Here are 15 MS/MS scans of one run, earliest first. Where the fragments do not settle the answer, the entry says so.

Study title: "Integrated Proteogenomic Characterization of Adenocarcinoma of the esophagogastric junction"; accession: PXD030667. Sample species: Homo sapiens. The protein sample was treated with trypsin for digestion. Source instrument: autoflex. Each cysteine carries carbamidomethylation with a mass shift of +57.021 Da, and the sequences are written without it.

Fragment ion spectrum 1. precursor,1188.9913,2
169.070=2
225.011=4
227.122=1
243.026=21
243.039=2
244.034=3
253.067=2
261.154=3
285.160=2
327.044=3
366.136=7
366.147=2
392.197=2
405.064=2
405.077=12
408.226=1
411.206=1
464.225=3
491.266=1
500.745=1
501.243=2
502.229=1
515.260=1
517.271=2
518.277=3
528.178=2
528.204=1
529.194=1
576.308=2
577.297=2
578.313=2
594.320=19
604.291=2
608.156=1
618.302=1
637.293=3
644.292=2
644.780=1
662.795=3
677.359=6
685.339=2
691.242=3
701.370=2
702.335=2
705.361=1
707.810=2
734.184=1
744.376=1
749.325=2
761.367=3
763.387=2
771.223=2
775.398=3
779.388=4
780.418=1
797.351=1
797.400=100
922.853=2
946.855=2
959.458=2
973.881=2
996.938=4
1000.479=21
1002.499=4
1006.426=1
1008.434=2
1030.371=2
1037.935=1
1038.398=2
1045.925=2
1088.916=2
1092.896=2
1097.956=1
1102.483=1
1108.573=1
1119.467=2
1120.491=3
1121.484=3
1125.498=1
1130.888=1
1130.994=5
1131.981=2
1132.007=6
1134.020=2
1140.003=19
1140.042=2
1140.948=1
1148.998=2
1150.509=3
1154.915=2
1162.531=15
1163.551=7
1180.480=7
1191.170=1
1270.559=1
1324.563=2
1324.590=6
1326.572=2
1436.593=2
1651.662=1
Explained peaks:
517.27  y5
749.33  b7
996.94  y20-H3PO4²⁺
1045.93  y20²⁺
1102.48  b10-H2O
1120.49  b10
1140.00  precursor-H3PO4²⁺
1180.48  precursor-NH3²⁺
1436.59  b14
Top candidate: GQTPNHNQQDGDSGSLGS(ph)PSASR
Reliability: 0.30
Runners-up: GQTPNHNQQDGDSGS(ph)LGSPSASR, 0.15; GQTPNHNQQDGDS(ph)GSLGSPSASR, 0.15; something unlisted, 0.40
The site of the modification is ambiguous.

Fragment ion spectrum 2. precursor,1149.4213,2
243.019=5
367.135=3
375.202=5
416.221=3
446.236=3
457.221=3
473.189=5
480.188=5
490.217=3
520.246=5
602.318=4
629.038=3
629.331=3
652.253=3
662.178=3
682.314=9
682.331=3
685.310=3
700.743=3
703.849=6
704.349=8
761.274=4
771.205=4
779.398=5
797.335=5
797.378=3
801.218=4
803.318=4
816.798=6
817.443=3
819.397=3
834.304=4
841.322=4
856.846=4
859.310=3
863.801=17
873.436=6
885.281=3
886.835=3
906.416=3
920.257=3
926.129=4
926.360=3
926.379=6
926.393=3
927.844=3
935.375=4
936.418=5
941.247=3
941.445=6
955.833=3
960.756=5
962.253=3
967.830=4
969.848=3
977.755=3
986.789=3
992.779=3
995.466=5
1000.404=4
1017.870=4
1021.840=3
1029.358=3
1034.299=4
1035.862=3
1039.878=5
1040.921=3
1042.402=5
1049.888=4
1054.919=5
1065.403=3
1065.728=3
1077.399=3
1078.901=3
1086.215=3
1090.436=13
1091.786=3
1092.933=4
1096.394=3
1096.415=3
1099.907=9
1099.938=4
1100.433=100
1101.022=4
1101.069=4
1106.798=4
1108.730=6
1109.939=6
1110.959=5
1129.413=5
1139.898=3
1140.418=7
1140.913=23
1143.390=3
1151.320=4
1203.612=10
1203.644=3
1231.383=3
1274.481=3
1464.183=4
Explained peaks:
457.22  b4
682.31  y6
797.34  y7
797.38  b7-H2O
841.32  b14-H3PO4²⁺
863.80  y14²⁺
926.38  y8
1090.44  b9
1099.91  y18²⁺
1100.43  precursor-H3PO4²⁺
1140.42  precursor-H2O²⁺
1140.91  precursor-NH3²⁺
1274.48  b11-H3PO4
Top candidate: VEEVDRSCDS(ph)DEDYEASGR
Reliability: 0.90
Runners-up: none

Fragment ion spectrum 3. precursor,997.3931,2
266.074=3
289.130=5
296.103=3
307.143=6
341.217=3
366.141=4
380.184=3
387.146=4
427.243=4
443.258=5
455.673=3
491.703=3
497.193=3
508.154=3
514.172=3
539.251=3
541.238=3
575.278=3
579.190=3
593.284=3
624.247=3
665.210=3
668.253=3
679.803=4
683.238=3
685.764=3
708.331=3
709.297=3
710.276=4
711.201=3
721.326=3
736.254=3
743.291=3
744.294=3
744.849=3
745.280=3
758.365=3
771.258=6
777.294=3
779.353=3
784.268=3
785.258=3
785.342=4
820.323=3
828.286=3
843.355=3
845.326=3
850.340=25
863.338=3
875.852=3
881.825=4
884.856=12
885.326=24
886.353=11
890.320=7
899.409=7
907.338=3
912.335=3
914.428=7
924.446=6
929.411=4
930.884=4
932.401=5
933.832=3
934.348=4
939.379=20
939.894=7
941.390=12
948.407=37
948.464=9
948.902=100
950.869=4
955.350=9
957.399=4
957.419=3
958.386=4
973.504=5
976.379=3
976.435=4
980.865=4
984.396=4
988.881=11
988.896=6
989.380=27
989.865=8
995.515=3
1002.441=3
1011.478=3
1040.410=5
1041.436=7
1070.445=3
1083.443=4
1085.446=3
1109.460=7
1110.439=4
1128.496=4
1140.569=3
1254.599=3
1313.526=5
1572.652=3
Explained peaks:
307.14  y2
497.19  b9-NH3²⁺
624.25  y5
668.25  b6
685.76  b12²⁺
743.29  b13²⁺
784.27  y6
885.33  y7
948.41  precursor-H3PO4²⁺
984.40  y8
988.88  precursor-NH3²⁺
1011.48  b10-H3PO4
1083.44  y9
1109.46  b10
Top candidate: KGSS(ph)NNQDVVTCDMACK
Reliability: 0.60
Runners-up: KGS(ph)SNNQDVVTCDMACK, 0.35
The site of the modification is ambiguous.

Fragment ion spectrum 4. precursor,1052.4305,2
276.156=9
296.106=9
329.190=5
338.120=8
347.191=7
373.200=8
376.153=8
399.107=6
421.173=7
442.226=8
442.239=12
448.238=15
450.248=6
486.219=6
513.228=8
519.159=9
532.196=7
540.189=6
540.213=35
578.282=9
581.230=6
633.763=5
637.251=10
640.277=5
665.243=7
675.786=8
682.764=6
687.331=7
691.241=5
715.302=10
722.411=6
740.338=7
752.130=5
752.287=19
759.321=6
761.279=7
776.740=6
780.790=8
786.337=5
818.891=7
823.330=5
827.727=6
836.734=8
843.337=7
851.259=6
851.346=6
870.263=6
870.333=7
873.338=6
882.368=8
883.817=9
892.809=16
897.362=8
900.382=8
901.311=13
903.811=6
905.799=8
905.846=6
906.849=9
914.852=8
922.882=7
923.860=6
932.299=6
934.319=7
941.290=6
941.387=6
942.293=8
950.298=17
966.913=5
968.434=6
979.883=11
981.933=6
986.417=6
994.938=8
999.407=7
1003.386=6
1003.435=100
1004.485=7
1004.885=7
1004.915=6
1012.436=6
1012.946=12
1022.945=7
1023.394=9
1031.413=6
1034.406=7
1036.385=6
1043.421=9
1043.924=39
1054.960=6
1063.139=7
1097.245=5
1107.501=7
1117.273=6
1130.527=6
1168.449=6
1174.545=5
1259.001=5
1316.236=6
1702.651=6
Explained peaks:
276.16  y2
347.19  y3
442.24  b4-H3PO4
448.24  y4
540.21  b4
633.76  b11-H3PO4²⁺
682.76  b11²⁺
715.30  b12-H3PO4²⁺
740.34  y6
752.29  b6
870.33  b14-H2O²⁺
873.34  y14²⁺
882.37  y7-H2O
900.38  y7
905.85  b15-H2O²⁺
914.85  b15²⁺
1003.44  precursor-H3PO4²⁺
1023.39  b9-H2O
1043.42  precursor-H2O²⁺
1043.92  precursor-NH3²⁺
Top candidate: TTRT(ph)PDTSTYCYETAEK
Reliability: 0.60
Runners-up: T(ph)TRTPDTSTYCYETAEK, 0.25; TT(ph)RTPDTSTYCYETAEK, 0.15
The site of the modification is ambiguous.

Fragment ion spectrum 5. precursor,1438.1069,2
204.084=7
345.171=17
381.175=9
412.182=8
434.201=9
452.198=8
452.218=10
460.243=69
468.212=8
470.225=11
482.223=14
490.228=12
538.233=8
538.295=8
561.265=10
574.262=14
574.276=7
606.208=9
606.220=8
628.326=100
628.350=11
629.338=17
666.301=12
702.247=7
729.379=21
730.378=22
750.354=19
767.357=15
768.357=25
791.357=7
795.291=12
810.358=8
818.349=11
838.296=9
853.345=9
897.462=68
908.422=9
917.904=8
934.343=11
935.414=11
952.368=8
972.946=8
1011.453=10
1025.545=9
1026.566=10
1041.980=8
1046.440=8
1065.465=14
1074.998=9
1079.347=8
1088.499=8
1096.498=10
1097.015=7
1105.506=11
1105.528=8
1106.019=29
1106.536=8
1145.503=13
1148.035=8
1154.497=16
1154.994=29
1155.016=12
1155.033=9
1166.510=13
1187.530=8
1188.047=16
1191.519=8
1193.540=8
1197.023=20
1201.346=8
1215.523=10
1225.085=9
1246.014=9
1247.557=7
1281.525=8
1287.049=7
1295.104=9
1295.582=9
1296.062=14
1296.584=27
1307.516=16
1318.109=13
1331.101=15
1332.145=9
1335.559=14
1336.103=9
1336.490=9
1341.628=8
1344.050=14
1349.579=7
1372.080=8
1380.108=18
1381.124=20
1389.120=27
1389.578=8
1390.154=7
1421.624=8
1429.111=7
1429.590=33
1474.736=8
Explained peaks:
345.17  y3-H2O
460.24  y4
470.23  b5-H3PO4
482.22  int(PAPSE)
574.26  int(PCTSK)
628.33  y6
729.38  y7
767.36  b8-H3PO4
810.36  y15-H2O²⁺
897.46  y9
917.90  y17-H2O²⁺
934.34  b9-H2O
952.37  b9
1025.55  y10
1105.53  y22-H3PO4²⁺
1145.50  y22-H2O²⁺
1154.50  y22²⁺
1154.99  y22²⁺ isotope
1287.05  y24-NH3²⁺
1295.10  y25-H3PO4²⁺
1307.52  b13-H3PO4
1335.56  y25-NH3²⁺
1344.05  y25²⁺
1389.12  precursor-H3PO4²⁺
1429.11  precursor-H2O²⁺
1429.59  precursor-NH3²⁺
Top candidate: TSPTT(ph)PEASATNS(ph)PCTSKPATPAPSEK
Reliability: 0.10
Runners-up: TSPTTPEASATNS(ph)PCTS(ph)KPATPAPSEK, 0.10; TSPTT(ph)PEASATNSPCTS(ph)KPATPAPSEK, 0.10; TS(ph)PTTPEASATNS(ph)PCTSKPATPAPSEK, 0.05; something unlisted, 0.65
The site of the modification is ambiguous.

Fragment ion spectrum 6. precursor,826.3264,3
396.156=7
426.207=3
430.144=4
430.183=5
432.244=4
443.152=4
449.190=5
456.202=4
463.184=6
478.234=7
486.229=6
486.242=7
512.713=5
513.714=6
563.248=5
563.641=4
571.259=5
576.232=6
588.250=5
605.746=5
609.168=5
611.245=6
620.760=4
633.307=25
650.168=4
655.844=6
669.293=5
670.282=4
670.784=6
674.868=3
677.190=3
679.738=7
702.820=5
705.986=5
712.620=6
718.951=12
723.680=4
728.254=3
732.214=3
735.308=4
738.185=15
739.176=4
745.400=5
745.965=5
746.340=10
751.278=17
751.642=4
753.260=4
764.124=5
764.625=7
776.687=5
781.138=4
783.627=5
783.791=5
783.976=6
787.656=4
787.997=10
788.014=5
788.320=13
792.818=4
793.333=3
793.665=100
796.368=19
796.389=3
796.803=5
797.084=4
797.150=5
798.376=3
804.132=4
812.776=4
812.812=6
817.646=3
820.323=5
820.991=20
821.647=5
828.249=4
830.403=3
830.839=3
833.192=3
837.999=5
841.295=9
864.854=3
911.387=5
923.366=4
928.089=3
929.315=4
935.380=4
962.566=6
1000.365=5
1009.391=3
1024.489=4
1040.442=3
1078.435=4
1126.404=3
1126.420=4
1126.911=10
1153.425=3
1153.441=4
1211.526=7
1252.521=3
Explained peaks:
456.20  y7²⁺
478.23  b4
486.24  y4
512.71  b9-H2O²⁺
571.26  b10²⁺
576.23  y9-H2O²⁺
633.31  y5
669.29  y11-H3PO4²⁺
670.28  b12-H3PO4²⁺
751.28  y18³⁺
783.63  y19³⁺
783.79  b13²⁺
793.67  precursor-H3PO4³⁺
796.37  y6
820.32  precursor-H2O³⁺
841.30  b14²⁺
911.39  y7
923.37  b8-H2O
1000.37  y16²⁺
1040.44  y8
1126.42  y18²⁺
Top candidate: KPHDCESSTVS(ph)EEDYFSSHR
Reliability: 0.50
Runners-up: KPHDCESS(ph)TVSEEDYFSSHR, 0.15; KPHDCESST(ph)VSEEDYFSSHR, 0.15; KPHDCES(ph)STVSEEDYFSSHR, 0.10
The site of the modification is ambiguous.

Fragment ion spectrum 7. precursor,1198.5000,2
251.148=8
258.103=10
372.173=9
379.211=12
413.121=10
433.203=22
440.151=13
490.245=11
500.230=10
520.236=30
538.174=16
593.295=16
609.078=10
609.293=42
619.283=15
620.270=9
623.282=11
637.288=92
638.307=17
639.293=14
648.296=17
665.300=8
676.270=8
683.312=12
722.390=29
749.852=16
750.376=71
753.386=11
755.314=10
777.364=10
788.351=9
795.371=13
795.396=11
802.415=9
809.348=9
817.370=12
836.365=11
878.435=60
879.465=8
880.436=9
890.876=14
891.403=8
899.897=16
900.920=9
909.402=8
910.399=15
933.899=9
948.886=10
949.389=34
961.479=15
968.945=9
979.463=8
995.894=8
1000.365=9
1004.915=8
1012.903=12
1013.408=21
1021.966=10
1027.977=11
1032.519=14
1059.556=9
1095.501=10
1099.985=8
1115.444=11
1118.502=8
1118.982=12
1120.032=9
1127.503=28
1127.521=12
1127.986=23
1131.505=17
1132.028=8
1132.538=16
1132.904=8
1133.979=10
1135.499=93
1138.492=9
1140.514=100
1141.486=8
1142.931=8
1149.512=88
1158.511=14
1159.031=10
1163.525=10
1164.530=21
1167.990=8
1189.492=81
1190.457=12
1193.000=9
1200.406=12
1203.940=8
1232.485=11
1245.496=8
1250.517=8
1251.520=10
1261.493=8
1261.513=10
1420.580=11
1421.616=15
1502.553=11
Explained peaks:
251.15  int(HI)
372.17  b3
433.20  y3
500.23  b4
520.24  y4
609.29  a5
619.28  b5-H2O
620.27  b5-NH3
637.29  b5
648.30  y5
750.38  b6
777.36  y6-H2O
795.37  y6
878.44  b7
891.40  y7-H2O
899.90  y15-H3PO4²⁺
909.40  y7
948.89  y15²⁺
961.48  b8-H2O
1012.90  y16²⁺
1013.41  y16²⁺ isotope
1133.98  y18²⁺
1135.50  y9
1149.51  precursor-H3PO4²⁺
1163.53  b10-H3PO4
1189.49  precursor-H2O²⁺
1250.52  y10
1251.52  y10 isotope
1261.51  b10
1420.58  y12-H3PO4
Top candidate: ELEQHIQTS(ph)DPENFQSEER
Reliability: 0.75
Runners-up: ELEQHIQT(ph)SDPENFQSEER, 0.20
The site of the modification is ambiguous.

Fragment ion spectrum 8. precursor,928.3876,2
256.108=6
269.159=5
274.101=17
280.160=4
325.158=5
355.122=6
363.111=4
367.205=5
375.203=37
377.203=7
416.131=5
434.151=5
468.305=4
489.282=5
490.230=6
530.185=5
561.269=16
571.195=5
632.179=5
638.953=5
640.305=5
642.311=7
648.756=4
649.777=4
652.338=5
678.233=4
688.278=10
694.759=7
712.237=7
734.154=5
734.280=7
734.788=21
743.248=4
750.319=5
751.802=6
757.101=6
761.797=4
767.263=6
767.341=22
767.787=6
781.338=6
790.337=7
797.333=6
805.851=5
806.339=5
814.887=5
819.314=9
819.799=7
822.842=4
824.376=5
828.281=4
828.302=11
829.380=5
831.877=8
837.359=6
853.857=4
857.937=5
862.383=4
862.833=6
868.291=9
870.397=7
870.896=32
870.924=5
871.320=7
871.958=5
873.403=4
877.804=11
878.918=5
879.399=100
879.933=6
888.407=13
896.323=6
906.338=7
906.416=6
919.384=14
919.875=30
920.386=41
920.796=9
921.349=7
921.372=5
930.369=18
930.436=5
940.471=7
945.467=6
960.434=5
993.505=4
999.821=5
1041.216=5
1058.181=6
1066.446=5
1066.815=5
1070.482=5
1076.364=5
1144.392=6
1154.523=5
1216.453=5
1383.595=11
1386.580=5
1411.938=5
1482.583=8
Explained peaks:
375.20  y3
490.23  y4
561.27  y5
790.34  y8
806.34  b17-H3PO4²⁺
879.40  precursor-H3PO4²⁺
896.32  b8
919.38  precursor-H2O²⁺
919.88  precursor-NH3²⁺
960.43  y10
1066.45  b10
1383.60  b15-H3PO4
Top candidate: RPASMGS(ph)EGLGGDADPMK
Reliability: 0.50
Runners-up: RPAS(ph)MGSEGLGGDADPMK, 0.40
The site of the modification is ambiguous.

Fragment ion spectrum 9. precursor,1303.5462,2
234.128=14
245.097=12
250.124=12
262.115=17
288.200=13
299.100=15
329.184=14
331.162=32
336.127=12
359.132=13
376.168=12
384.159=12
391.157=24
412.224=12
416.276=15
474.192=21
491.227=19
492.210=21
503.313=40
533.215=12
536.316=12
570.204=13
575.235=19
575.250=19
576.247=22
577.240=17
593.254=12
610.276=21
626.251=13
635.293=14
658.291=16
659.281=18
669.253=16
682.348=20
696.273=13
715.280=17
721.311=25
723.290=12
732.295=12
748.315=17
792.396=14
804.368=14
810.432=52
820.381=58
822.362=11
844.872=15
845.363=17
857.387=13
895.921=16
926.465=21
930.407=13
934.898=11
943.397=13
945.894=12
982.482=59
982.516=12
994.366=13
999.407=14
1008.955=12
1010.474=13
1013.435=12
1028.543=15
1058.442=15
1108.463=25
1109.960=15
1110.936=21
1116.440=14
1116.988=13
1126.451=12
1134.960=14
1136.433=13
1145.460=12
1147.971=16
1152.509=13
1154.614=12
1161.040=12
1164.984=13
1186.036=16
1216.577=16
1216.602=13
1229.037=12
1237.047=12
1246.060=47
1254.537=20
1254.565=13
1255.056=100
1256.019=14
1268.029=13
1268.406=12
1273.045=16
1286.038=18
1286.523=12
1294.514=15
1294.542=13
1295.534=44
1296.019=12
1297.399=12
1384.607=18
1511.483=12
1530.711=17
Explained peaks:
234.13  a2
245.10  b2-NH3
262.12  b2
331.16  int(TTQ)
391.16  b3
474.19  b4-H2O
492.21  b4
503.31  y5
575.25  b5-H2O
593.25  b5
721.31  b6
748.32  y14-NH3²⁺
810.43  y8
820.38  b7
844.87  y16-H3PO4²⁺
934.90  y17-NH3²⁺
943.40  y17²⁺
982.48  y10
1008.96  y19-H3PO4²⁺
1108.46  y20²⁺
1216.60  y12
1254.57  precursor-H3PO4²⁺
1294.54  precursor-H2O²⁺
Top candidate: NFETTQVCNES(ph)PHGDGYSSGVIK
Reliability: 0.90
Runners-up: none

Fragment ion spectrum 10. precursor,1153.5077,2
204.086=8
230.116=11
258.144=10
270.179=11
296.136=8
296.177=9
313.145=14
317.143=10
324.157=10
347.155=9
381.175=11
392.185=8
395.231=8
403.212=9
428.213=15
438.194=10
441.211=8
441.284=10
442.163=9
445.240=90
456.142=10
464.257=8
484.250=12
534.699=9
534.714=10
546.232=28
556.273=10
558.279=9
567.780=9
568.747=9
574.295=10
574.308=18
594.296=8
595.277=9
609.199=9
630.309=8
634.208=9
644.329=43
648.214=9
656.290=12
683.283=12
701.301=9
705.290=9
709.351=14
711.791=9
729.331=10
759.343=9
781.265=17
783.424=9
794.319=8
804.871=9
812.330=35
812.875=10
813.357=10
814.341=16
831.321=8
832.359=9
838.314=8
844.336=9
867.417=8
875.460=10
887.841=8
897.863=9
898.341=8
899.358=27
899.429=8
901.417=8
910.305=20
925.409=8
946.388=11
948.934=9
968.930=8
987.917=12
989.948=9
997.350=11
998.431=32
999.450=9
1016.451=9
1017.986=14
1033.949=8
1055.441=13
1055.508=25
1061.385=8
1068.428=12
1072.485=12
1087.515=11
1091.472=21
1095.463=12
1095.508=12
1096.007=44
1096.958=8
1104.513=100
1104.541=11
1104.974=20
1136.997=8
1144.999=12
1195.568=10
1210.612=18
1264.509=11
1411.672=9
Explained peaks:
395.23  int(PPSL)
428.21  y4-NH3
445.24  y4
546.23  b5-H3PO4
556.27  y5-NH3
644.33  y6
683.28  b6-H3PO4
781.27  b6
812.33  b7-H3PO4
899.36  b8-H3PO4
910.31  b7
948.93  y18-H2O²⁺
997.35  b8
998.43  b9-H3PO4
1055.44  b10-H3PO4
1104.51  precursor-H3PO4²⁺
1145.00  precursor-NH3²⁺
1210.61  y12
Top candidate: (pyro)-QLS(ph)HDHESVGPPSLDAQPNSK
Reliability: 0.90
Runners-up: none

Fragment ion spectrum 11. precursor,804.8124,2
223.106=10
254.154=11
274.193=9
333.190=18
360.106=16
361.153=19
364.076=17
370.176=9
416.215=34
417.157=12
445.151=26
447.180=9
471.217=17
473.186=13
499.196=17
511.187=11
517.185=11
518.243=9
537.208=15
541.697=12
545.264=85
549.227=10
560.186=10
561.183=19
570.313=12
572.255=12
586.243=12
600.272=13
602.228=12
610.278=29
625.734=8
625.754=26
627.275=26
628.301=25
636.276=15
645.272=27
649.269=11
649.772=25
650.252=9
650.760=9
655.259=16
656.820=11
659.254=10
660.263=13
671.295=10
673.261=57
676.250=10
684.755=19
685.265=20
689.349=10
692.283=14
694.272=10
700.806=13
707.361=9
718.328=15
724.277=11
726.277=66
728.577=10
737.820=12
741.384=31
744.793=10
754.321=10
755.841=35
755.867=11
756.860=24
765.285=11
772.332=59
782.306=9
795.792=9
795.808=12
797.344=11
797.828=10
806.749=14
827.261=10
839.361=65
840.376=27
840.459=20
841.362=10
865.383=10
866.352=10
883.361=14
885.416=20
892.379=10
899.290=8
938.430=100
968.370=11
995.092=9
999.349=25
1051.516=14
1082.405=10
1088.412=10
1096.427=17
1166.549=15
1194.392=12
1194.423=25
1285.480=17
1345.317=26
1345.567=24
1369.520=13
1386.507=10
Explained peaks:
223.11  y2
361.15  b4
610.28  y6
755.84  precursor-H3PO4²⁺
795.81  precursor-H2O²⁺
827.26  b8
999.35  b10
1082.41  b11-H2O
1285.48  b13
1369.52  b14-NH3
1386.51  b14
Top candidate: AGMTSS(ph)PDATTGQTFG
Reliability: 0.75
Runners-up: AGMTS(ph)SPDATTGQTFG, 0.15
The site of the modification is ambiguous.

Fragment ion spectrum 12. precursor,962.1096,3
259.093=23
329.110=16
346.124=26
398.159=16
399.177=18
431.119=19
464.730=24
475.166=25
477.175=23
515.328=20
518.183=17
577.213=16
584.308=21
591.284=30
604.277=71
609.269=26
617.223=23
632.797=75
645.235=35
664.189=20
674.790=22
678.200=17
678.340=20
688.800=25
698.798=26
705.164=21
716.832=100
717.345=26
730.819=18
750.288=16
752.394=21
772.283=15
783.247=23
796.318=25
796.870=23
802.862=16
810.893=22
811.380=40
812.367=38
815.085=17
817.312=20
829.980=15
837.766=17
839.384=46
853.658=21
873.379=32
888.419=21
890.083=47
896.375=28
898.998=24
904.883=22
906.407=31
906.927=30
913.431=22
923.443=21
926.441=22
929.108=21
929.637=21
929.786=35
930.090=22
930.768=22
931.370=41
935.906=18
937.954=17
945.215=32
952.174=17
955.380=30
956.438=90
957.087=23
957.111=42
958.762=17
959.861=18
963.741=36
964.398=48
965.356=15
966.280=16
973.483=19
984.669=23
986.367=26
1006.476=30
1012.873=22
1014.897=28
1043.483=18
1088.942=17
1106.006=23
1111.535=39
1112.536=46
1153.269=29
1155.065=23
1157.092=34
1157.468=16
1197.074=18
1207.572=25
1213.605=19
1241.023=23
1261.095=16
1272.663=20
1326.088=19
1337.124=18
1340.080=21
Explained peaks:
346.12  b3
475.17  b4
604.28  y11²⁺
632.80  y12²⁺
645.24  b6-H2O
716.83  y14²⁺
810.89  b15²⁺
839.38  b16²⁺
873.38  b8
890.08  y25³⁺
906.41  y17²⁺
956.44  precursor-NH3³⁺
1006.48  y19²⁺
1111.54  y21²⁺
1155.07  y22²⁺
1197.07  y23-NH3²⁺
1207.57  y11
1261.10  y24-H2O²⁺
1326.09  b25²⁺
Top candidate: SEEETSPLVTHQNPAGPVAS(ph)APELESK
Reliability: 0.75
Runners-up: SEEETSPLVTHQNPAGPVASAPELES(ph)K, 0.10
The site of the modification is ambiguous.

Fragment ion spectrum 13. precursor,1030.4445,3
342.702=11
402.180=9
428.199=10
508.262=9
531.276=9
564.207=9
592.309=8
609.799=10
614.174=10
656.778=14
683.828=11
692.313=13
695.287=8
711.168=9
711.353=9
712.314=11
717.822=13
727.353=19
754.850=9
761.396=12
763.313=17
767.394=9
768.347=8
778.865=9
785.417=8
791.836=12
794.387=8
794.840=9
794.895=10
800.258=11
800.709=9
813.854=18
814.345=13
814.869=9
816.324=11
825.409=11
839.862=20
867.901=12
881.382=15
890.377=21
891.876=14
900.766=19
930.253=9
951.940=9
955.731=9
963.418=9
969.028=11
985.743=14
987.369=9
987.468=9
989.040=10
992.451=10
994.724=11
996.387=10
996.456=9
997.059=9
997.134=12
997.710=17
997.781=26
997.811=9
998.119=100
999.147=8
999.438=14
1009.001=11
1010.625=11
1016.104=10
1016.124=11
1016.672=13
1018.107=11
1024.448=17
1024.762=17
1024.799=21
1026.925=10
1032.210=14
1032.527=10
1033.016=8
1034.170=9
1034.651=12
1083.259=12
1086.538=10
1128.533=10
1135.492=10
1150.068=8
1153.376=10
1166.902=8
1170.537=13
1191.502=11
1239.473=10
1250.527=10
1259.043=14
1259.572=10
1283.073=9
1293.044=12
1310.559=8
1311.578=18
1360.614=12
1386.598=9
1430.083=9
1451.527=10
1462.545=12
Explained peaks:
692.31  y6
814.35  y14²⁺
839.86  b14²⁺
881.38  b15-H2O²⁺
890.38  b15²⁺
997.78  precursor-H3PO4³⁺
1024.76  precursor-NH3³⁺
1310.56  y11
Top candidate: S(ph)QEMVHLVNKESSETPDQFMTADETR
Reliability: 0.30
Runners-up: SQEMVHLVNKES(ph)SETPDQFMTADETR, 0.15; SQEMVHLVNKESS(ph)ETPDQFMTADETR, 0.10; SQEMVHLVNKESSET(ph)PDQFMTADETR, 0.05; something unlisted, 0.40
The site of the modification is ambiguous.

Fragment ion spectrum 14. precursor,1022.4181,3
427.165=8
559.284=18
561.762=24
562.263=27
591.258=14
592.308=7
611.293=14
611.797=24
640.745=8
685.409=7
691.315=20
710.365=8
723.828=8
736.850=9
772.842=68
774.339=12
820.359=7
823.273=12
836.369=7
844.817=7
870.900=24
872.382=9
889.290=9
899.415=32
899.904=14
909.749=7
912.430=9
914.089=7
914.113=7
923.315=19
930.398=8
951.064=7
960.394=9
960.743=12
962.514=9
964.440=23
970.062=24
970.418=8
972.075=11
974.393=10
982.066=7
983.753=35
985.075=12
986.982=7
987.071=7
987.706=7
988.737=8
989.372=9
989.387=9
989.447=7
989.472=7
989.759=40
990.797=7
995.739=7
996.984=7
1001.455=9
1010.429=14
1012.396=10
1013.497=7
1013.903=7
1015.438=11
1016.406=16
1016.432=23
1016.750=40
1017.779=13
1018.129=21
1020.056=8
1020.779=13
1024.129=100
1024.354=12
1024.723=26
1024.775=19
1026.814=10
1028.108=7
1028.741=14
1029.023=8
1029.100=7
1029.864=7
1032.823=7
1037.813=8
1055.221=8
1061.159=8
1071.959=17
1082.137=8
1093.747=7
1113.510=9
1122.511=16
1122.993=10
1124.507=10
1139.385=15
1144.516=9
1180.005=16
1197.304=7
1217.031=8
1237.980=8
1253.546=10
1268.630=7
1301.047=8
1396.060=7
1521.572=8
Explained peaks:
559.28  y5
561.76  y10²⁺
562.26  y10²⁺ isotope
611.29  y11²⁺
691.32  y12²⁺
772.84  y13²⁺
870.90  y15²⁺
899.42  y16²⁺
923.32  b8
989.76  precursor-H3PO4³⁺
1016.41  precursor-H2O³⁺
1016.75  precursor-NH3³⁺
1024.35  b9
1071.96  y19²⁺
1122.51  y10
1139.39  b10
1180.01  y21²⁺
1253.55  y22²⁺
1521.57  b14
Top candidate: ASFS(ph)SFDTTDEGPVYCVPHEEAPAESR
Reliability: 0.35
Runners-up: AS(ph)FSSFDTTDEGPVYCVPHEEAPAESR, 0.35; ASFSS(ph)FDTTDEGPVYCVPHEEAPAESR, 0.20
The site of the modification is ambiguous.

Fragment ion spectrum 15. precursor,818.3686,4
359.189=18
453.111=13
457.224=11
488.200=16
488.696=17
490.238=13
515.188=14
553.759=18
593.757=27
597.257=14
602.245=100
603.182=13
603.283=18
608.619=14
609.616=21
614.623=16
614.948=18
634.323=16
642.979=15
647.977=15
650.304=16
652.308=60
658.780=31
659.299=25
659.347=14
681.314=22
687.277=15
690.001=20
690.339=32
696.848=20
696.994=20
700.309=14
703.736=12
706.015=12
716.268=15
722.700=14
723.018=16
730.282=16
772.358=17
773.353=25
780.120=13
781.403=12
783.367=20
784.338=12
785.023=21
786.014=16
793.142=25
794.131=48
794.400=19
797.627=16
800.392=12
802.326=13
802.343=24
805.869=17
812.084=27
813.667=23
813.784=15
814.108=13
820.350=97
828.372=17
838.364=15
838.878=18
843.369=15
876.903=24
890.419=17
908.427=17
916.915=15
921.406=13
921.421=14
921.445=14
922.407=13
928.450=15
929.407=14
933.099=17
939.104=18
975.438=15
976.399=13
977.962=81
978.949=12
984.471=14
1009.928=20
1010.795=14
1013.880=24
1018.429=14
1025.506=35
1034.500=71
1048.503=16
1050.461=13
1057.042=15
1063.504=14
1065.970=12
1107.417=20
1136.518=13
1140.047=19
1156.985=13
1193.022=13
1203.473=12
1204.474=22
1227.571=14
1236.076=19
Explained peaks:
488.20  y8²⁺
602.25  y10²⁺
603.18  b5
614.62  b16³⁺
652.31  b17³⁺
658.78  y11²⁺
687.28  y5
690.00  b18³⁺
690.34  b18³⁺ isotope
773.35  b13²⁺
814.11  precursor-NH3⁴⁺
828.37  b14-H2O²⁺
876.90  b15-H2O²⁺
921.42  b16²⁺
928.45  y24³⁺
977.96  b17²⁺
1025.51  b18-H2O²⁺
1034.50  b18²⁺
1140.05  b20-NH3²⁺
1203.47  y10
Top candidate: ENDEDDVHQRPLPQPALLPMSSNTFPS(ph)R
Reliability: 0.35
Runners-up: ENDEDDVHQRPLPQPALLPMSSNT(ph)FPSR, 0.35; ENDEDDVHQRPLPQPALLPMS(ph)SNTFPSR, 0.05; ENDEDDVHQRPLPQPALLPMSS(ph)NTFPSR, 0.05
The site of the modification is ambiguous.